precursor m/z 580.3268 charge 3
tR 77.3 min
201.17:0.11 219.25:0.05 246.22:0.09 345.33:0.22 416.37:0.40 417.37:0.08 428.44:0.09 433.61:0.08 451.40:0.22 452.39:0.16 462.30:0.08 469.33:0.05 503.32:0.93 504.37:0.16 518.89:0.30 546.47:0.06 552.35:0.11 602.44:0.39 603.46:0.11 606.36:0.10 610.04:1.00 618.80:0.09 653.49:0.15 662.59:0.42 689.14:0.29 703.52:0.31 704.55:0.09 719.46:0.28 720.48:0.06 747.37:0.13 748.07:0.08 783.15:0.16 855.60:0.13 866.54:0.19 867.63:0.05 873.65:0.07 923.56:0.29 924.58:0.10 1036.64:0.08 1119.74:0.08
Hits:
* [iTRAQ8plex]-GEDLFGLTVSAVAR	99%
Monoisotopic mass: 1737.9568 Da
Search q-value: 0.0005
Neutral mass: 1737.959 Da
Annotated peaks:
  246.22 y2
  345.33 y3
  416.37 y4
  417.37 y4 13C
  428.44 y9-18^2+
  462.30 b6^2+
  503.32 y5
  504.37 y5 13C
  518.89 b7^2+
  602.44 y6
  603.46 y6 13C
  606.36 b3
  610.04 b9-18^2+
  618.80 b9^2+
  653.49 b10-18^2+
  662.59 b10^2+
  689.14 b11-18^2+
  703.52 y7
  704.55 y7 13C
  719.46 b4
  720.48 b4 13C
  747.37 b12^2+
  783.15 b13^2+
  855.60 y9-18
  866.54 b5
  867.63 b5 13C
  873.65 y9
  923.56 b6
  924.58 b6 13C
  1036.64 b7
  1119.74 b8-18

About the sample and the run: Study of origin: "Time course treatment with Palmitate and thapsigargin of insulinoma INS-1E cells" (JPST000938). The sample was obtained from Rattus rattus. The sample: material: INS-1E insulinoma cells; strain: INS-1E. The digest was prepared with trypsin. The instrument was LTQ Orbitrap Velos, and the fragmentation method was CID. MS2 resolution: low (0.5 m/z tolerance).